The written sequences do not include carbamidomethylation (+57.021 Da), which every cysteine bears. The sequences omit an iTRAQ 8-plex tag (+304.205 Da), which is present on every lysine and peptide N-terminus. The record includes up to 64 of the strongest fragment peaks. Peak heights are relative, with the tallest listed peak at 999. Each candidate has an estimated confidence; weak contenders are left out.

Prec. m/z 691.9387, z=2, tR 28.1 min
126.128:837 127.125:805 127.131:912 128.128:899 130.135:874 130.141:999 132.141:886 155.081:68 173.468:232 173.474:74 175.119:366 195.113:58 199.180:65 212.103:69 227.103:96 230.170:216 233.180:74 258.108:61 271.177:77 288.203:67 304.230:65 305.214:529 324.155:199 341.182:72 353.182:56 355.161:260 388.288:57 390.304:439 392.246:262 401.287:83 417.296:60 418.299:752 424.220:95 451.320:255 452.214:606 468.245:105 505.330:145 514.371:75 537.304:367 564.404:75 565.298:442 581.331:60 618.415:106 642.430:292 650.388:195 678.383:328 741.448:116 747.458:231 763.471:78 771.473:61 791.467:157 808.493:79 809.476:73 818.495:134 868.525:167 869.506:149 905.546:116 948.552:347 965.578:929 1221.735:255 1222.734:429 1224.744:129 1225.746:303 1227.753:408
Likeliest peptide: LPPEQILLR, 99%
Formula: C57[13C]7H111N16[15N]O16
Monoisotopic mass: 1381.8600 Da
Cleavages seen: 8 of 8
Protein match: Fimbrin (SAC6, P32599)
Residues: 287-295
Precursor neutral mass: 1381.863 Da
Order taken from the database: none
Annotation:
126.128 837 none
127.125 805 none
127.131 912 none
128.128 899 none
130.135 874 none
130.141 999 none
132.141 886 none
155.081 68 none
173.468 232 none
173.474 74 none
175.119 366 y1
195.113 58 none
199.180 65 none
212.103 69 none
227.103 96 none
230.170 216 none
233.180 74 none
258.108 61 none
271.177 77 y2-NH3
288.203 67 y2
304.230 65 none
305.214 529 cleaved tag
324.155 199 int. PPE
341.182 72 none
353.182 56 none
355.161 260 int. PEQ
388.288 57 none
390.304 439 a1
392.246 262 none
401.287 83 y3
417.296 60 none
418.299 752 b1
424.220 95 none
451.320 255 none
452.214 606 int. PPEQ
468.245 105 int. PEQI
505.330 145 none
514.371 75 y4
537.304 367 none
564.404 75 none
565.298 442 int. PPEQI
581.331 60 int. PEQIL
618.415 106 none
642.430 292 y5
650.388 195 none
678.383 328 int. PPEQIL
741.448 116 b4
747.458 231 none
763.471 78 none
771.473 61 y6
791.467 157 none
808.493 79 none
809.476 73 none
818.495 134 none
868.525 167 y7
869.506 149 b5
905.546 116 none
948.552 347 y8-NH3
965.578 929 y8
1221.735 255 none
1222.734 429 none
1224.744 129 none
1225.746 303 none
1227.753 408 none

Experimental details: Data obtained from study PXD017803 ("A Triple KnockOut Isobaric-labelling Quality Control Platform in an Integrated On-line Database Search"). Species of origin: Saccharomyces cerevisiae. The study presents a quality control platform for isobaric-tag (TMTpro) quantification built on a Triple Knock-Out yeast digest standard, in which knockout channels reveal ratio compression from ion interference. Labelled standard digests are acquired with different acquisition methods to compare interference and instrument performance. Digestion: trypsin. MS2 fragmentation method: HCD.